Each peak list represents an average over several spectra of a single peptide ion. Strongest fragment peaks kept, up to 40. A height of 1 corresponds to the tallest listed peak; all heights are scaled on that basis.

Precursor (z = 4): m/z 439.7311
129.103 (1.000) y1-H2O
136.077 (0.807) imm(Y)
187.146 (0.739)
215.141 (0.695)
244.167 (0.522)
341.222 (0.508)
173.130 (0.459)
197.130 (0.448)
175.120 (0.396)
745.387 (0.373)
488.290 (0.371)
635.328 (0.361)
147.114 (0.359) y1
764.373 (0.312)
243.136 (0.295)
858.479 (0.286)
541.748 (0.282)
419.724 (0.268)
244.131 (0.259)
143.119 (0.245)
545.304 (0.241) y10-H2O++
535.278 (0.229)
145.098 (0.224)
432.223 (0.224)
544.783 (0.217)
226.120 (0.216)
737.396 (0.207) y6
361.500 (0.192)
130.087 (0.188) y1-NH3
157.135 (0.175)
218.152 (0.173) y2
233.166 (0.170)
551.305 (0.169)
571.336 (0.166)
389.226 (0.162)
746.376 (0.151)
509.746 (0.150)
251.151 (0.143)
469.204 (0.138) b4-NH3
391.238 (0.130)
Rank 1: KENNYGLSITFRDAK
Chance of being right: 0.60
Lower-ranked matches: none of these 0.40

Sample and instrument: The sample derives from Escherichia coli. MS/MS fragmentation: HCD.